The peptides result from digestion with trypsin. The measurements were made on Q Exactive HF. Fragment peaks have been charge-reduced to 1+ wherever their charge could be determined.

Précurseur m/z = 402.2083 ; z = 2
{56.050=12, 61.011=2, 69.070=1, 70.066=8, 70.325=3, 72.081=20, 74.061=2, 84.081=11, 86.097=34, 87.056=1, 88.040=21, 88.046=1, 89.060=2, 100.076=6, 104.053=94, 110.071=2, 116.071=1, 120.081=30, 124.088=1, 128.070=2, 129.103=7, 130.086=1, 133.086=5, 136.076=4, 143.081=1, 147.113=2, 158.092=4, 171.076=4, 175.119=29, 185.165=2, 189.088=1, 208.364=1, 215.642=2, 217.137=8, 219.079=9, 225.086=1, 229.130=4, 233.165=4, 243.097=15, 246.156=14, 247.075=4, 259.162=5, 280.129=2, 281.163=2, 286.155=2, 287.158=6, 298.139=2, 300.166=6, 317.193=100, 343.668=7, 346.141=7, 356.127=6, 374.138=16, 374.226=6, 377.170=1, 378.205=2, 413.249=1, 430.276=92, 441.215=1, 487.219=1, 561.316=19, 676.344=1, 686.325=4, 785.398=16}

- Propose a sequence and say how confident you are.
  #1 (+27.99)-VDMIAAR (very likely)

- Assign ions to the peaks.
  imm(V) 72.081
imm(L/I) 86.097
imm(D) 88.040
a1 100.076
imm(M) 104.053
b1 128.070
internal-AA 143.081
y1-NH3 158.092
y1 175.119
y4++ 215.642
internal-DM-CO 219.079
b2-H2O 225.086
y2-NH3 229.130
b2 243.097
y2 246.156
internal-DM 247.075
y5++ 281.163
y3-NH3 300.166
y3 317.193
a3 346.141
b3-H2O 356.127
b3 374.138
y4-NH3 413.249
y4 430.276
b4 487.219
y5 561.316
y6 676.344